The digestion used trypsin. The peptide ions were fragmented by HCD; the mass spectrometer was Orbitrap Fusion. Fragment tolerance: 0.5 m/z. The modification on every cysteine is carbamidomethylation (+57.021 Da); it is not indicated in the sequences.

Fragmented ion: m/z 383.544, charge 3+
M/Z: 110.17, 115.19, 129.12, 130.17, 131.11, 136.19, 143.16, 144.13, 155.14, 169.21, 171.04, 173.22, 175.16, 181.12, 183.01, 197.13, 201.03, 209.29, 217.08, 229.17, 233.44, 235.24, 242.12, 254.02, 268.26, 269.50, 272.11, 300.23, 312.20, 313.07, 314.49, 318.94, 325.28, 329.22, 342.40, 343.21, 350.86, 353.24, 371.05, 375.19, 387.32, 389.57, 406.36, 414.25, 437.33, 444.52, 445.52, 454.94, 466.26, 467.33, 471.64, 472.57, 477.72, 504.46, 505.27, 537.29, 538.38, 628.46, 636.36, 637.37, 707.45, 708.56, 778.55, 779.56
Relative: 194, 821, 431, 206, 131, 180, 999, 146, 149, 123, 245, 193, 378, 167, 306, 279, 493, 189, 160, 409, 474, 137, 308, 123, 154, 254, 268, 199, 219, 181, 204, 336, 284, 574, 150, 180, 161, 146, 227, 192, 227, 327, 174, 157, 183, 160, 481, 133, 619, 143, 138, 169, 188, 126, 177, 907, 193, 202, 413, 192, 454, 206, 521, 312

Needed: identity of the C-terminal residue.
It is arginine (R).

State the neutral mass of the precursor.
From (m/z − 1.00728) × 3 we get 1147.610 Da.

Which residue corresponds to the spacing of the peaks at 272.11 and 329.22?
The separation is 57.11, consistent with glycine (G) at residue mass 57.02.

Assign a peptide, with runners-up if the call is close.
AAVEAAVAHGPR
Confidence in the match: near certain

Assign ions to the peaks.
m/z 175.16: y1
m/z 272.11: y2
m/z 329.22: y3
m/z 466.26: y4
m/z 537.29: y5
m/z 636.36: y6
m/z 318.94: y6++
m/z 707.45: y7
m/z 778.55: y8
m/z 389.57: y8++
m/z 143.16: b2
m/z 242.12: b3
m/z 342.40: b8++
m/z 312.20: y3-NH3
m/z 353.24: b4-H2O
m/z 115.19: a2
m/z 343.21: a4
m/z 414.25: a5
m/z 110.17: imm. H
m/z 467.33: y4 isotope
m/z 538.38: y5 isotope
m/z 637.37: y6 isotope
m/z 708.56: y7 isotope
m/z 779.56: y8 isotope

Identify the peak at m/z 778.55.
The peak at m/z 778.55 is the ion y8, which here means the last 8 residues (AAVAHGPR), charge 1+.

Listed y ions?
y1, y2, y3, y4, y5, y6, y7 and y8.

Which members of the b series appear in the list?
b2, b3 and b8.

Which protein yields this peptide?
SAM-dependent methyltransferase (BK022_17430, A0A1S1P4Z0), residues 41 to 52.